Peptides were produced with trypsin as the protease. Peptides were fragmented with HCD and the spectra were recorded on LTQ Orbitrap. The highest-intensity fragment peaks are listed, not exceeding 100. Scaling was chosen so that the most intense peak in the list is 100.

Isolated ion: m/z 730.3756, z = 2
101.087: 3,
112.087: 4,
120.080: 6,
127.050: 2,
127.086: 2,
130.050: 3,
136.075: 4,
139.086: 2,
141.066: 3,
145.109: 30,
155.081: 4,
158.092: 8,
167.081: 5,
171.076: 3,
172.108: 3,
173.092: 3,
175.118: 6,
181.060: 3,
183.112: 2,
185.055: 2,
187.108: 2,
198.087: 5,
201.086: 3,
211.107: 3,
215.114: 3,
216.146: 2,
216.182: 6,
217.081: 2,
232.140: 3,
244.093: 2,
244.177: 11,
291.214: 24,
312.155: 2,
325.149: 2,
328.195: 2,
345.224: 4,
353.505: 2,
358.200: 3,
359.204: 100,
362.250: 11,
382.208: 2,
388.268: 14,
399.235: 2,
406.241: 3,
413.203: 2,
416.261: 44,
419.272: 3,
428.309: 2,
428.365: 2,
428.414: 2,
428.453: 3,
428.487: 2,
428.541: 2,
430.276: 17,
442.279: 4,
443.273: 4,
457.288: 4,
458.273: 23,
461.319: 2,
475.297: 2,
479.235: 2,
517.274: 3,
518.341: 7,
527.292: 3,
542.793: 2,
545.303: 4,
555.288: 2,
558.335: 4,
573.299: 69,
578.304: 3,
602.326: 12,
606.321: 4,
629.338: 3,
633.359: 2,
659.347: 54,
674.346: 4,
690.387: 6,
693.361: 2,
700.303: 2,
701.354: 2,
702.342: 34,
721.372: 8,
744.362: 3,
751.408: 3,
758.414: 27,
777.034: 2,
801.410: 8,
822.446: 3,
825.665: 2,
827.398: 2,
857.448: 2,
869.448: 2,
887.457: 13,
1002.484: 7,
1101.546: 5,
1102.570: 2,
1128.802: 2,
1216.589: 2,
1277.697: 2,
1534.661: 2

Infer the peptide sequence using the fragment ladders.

The precursor is at m/z 730.3756, its charge is 2+, and its neutral mass is 1458.737 Da.

y ladder as read from the C-terminus, with water plus a proton (19.018) as the base:
y1 175.118: +156.100 = R
y2 232.140: +57.022 = G
y3 345.224: +113.084 = L/I
y4 416.261: +71.037 = A
y5 545.303: +129.042 = E
y6 602.326: +57.023 = G
y7 659.347: +57.021 = G
y8 758.414: +99.067 = V
y9 887.457: +129.043 = E
y10 1002.484: +115.027 = D
y11 1101.546: +99.062 = V
y12 1216.589: +115.043 = a gap consistent with D
Last y ion to MH+: 243.15 = V with the terminal +144.10

b ions in order from the N-terminus, measured from a proton (1.007):
b1 244.177: +243.170 = V with the terminal +144.10
b2 359.204: +115.027 = a gap consistent with D
b3 458.273: +99.069 = V
b4 573.299: +115.026 = D
b5 702.342: +129.043 = E
b6 801.410: +99.068 = V

Result: [+144.1021]-V[gap 115.027]VDEVGGEALGR, incomplete where a mass is shown. L = Leu or Ile.

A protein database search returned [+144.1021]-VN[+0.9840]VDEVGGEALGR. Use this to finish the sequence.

N[+0.9840] accounts for the 115.027 gap (calc. 115.027).
Its calculated mass is 1458.744 Da, and the precursor gives 1458.737.

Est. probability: 99%
Interpreted peaks:
mz,ion
112.087,imm(R-NH3)
145.109,tag ion
158.092,y(1)-NH3
173.092,int. EA-CO
175.118,y(1)
201.086,int. EA
215.114,y(2)-NH3
216.182,a(1)
232.140,y(2)
244.093,int. GGE
244.177,b(1)
328.195,y(3)-NH3
345.224,y(3)
359.204,b(2)
399.235,y(4)-NH3
416.261,y(4)
430.276,a(3)
458.273,b(3)
527.292,y(5)-H2O
545.303,y(5)
555.288,b(4)-H2O
573.299,b(4)
602.326,y(6)
659.347,y(7)
674.346,a(5)
702.342,b(5)
721.372,p-H2O^2
758.414,y(8)
801.410,b(6)
869.448,y(9)-H2O
887.457,y(9)
1002.484,y(10)
1101.546,y(11)
1216.589,y(12)